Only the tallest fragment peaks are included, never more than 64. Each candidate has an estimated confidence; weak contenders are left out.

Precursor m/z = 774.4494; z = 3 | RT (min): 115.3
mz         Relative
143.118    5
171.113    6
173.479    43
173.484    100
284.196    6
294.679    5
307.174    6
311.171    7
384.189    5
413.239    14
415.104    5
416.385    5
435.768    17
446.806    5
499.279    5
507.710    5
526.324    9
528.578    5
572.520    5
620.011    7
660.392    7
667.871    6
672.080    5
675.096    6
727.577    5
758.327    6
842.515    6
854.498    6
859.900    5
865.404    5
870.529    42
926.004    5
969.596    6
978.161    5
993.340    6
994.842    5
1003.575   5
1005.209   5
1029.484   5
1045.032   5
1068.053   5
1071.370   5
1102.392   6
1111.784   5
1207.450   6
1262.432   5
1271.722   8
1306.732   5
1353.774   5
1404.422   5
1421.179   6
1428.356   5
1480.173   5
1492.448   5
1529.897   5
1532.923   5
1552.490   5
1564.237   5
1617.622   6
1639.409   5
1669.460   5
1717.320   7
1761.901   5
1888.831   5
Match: AVLEIITNPVNSTVPIAVETLK
Probability: 90%
Next best: none
Mods: none
Theoretical neutral mass: 2320.3254 Da
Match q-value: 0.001
Protein's organism: Chlamydomonas reinhardtii
Peptide ends: one end was not made by the enzyme
Stretches of unproven order: A1-V2, I6-N8, P9-V10, N11-T13, P15-I16, A17-K22
Peak annotations: y8 = 870.529, y8^2 = 435.768, b4 = 413.239, b5 = 526.324, y12 = 1271.722, y6 = 660.392, int NPV = 311.171, b2 = 171.113, b3 = 284.196, y9 = 969.596, b8 = 854.498, a2 = 143.118, y13-17 = 1353.774

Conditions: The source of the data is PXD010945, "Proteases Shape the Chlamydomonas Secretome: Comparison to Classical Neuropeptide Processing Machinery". The sample under study is from Chlamydomonas reinhardtii. The sample: material: soluble secretome of mating gametes; extract: SDS-PAGE gel slice, tryptic digest. The enzyme used for digestion was trypsin. MS instrument: Orbitrap Fusion | fragmentation: HCD.